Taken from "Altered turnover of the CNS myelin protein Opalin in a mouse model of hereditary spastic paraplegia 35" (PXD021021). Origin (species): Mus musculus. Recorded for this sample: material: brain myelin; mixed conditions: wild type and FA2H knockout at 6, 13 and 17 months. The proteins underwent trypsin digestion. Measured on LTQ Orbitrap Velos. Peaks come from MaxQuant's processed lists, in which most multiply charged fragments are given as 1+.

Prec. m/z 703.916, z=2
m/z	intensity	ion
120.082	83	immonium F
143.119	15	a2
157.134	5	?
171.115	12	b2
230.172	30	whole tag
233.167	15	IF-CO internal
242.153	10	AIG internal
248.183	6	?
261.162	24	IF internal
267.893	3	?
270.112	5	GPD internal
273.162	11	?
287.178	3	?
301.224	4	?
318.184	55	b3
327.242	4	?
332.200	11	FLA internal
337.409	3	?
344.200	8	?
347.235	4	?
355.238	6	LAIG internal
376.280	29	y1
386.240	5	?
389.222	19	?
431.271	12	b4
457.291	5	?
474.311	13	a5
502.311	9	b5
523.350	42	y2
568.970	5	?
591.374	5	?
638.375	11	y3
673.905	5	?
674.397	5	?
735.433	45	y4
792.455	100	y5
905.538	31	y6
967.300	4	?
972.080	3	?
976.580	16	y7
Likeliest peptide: GIFLAIGPDFK[TMT6plex] (prob. 99%)
PTMs: a TMT 6/10/11-plex tag on K11 | Calculated mass: 1405.8172 Da | Share of listed intensity explained: 84% | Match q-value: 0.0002 | From protein: Glycerophosphocholine cholinephosphodiesterase ENPP6 (Enpp6, Q8BGN3) | Taxon: Mus musculus